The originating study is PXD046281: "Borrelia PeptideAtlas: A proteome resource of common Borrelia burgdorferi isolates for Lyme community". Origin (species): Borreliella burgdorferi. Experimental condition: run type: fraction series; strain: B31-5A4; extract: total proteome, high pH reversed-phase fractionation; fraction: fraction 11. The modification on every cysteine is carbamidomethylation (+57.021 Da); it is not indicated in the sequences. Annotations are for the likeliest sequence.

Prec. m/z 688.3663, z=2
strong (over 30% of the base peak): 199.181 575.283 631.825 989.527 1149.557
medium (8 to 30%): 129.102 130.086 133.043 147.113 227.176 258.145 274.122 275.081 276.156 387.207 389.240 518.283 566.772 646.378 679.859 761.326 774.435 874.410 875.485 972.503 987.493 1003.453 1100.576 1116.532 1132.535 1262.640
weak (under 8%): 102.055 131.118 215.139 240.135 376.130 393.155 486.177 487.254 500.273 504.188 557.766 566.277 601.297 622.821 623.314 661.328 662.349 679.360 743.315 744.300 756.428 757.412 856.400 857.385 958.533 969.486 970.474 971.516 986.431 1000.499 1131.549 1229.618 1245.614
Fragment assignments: imm. E at 102.055; y1-18 at 129.102; y1-17 at 130.086; imm. C(cam) at 133.043; y1 at 147.113; a2 at 199.181; b2 at 227.176; y2-18 at 258.145; int. LC at 274.122; int. CN at 275.081; y2 at 276.156; int. CNT at 376.130; b3 at 387.207; y3 at 389.240; int. TQKE at 487.254; y4-18 at 500.273; int. CNTQ at 504.188; y4 at 518.283; y9-18^2 at 566.277; y9-17^2 at 566.772; y9^2 at 575.283; y10-18^2 at 622.821; y10-17^2 at 623.314; y10^2 at 631.825; y5 at 646.378; prec-18^2 at 679.360; prec-17^2 at 679.859; y6-18 at 756.428; y6-17 at 757.412; y6 at 774.435; y7 at 875.485; b8-18 at 969.486; b8-17 at 970.474; y8-18 at 971.516; y8-17 at 972.503; b8 at 987.493; y8 at 989.527; b9 at 1100.576; y9-18 at 1131.549; y9-17 at 1132.535; y9 at 1149.557; b10 at 1229.618; y10-17 at 1245.614; y10 at 1262.640
Sequence: ILCNTQKELEK
Estimated confidence: 99%
Modified residues: only the fixed ones | Precursor error: +0.3 ppm | Cleavages seen: 10 of 10 | Measured neutral mass: 1374.718 Da